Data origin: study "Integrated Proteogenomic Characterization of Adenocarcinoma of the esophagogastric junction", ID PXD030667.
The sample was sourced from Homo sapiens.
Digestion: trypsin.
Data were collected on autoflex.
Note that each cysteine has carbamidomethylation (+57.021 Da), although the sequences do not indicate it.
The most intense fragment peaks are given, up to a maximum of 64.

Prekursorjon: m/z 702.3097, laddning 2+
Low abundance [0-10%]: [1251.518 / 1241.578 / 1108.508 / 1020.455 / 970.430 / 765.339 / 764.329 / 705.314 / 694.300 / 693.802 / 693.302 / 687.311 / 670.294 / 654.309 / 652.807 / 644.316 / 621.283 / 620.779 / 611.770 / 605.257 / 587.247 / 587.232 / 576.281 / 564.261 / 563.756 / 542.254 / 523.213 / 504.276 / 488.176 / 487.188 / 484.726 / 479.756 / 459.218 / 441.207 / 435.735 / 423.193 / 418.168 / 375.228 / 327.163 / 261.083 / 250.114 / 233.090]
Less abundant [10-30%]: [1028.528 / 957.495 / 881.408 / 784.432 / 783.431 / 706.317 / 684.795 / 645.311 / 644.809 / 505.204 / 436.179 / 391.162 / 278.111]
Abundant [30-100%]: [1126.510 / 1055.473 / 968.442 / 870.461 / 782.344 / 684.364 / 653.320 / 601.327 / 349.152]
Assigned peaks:
y5	601.327
y8	968.442
y9	1055.473
y6-H3PO4	684.364
y6	782.344
y8-H3PO4	870.461
b3	349.152
y10	1126.510
p-H3PO4 2+	653.320
b2	278.111
y7	881.408
y9-H3PO4	957.495
y10-H3PO4	1028.528
y7-H3PO4	783.431
b4	436.179
b5-H2O	505.204
b7-H3PO4	705.314
p-NH3 2+ M+1	694.300
a2	250.114
y10 2+ M+1	564.261
y10 2+	563.756
p-NH3 2+	693.802
y4	504.276
y10-H2O	1108.508
y8-H3PO4 2+	435.735
y7 2+	441.207
y3	375.228
b6-NH3	605.257
b5	523.213
y6-H2O	764.329
y8 2+	484.726
b2-NH3	261.083
y11-H2O 2+	611.770
b4-H2O	418.168
p-H2O 2+	693.302
y11 2+	620.779
Best match: YNASSVT[Phospho]PESLR, probability 99%
Modifications: phosphorylation on T7; Calculated monoisotopic mass: 1402.6130 Da; Explained intensity: 78%; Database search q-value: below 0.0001; Taxon: Homo sapiens; Precursor neutral mass: 1402.605 Da; Order not shown by the fragments: S10-R12